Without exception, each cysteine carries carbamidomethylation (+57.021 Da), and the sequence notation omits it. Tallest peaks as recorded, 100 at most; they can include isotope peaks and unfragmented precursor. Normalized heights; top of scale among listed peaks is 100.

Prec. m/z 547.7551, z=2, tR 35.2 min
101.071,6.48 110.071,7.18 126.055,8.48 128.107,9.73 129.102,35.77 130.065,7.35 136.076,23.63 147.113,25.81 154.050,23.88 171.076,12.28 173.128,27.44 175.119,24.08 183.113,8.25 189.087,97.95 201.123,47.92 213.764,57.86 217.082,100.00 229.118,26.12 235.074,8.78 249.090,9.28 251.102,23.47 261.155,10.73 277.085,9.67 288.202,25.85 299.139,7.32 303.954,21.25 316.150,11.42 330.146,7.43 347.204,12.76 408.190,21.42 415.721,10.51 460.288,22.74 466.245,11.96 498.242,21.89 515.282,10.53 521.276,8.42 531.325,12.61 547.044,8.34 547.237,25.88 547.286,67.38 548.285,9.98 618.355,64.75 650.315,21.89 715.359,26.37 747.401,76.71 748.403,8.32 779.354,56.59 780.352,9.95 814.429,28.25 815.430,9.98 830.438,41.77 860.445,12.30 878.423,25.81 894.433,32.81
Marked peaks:
y_1 147.113
y_2 261.155
y_3 408.190
y_4 521.276
y_5 650.315
y_6 779.354
y_7 878.423
b_2 217.082
b_3 316.150
y_1-H2O 129.102
y_6-CH4SO 715.359
y_7-CH4SO 814.429
a_2 189.087
y_6 M+1 780.352
y_7-CH4SO M+1 815.430
Call: SEVEELM[Oxidation]NK
Confidence: confident
Elemental formula: C44H75N11O19S; Theoretical neutral mass: 1093.4961 Da; Share of listed intensity explained: 36%; Taxon: Mus musculus; Measured neutral mass: 1093.496 Da; Order not fixed by the main ion series: S1-E2
Apparently also in the isolation window: VTM[Oxidation]ESALTAR (2+, m/z 547.78): y_1 175.119, b_2 201.123, y_3 347.204, y_4 460.288, y_5 531.325, y_6 618.355, y_7 747.401, y_8 894.433

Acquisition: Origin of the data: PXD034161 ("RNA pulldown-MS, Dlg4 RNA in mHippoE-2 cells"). In terms of species, the sample is from Mus musculus. Conditions of this sample: strain: mHippoE-2; material: hippocampal cell line lysate; extract: RNA pulldown, streptavidin-agarose, biotin elution. Proteins were cut into peptides with trypsin. Measurements were performed with Q Exactive HF as the instrument.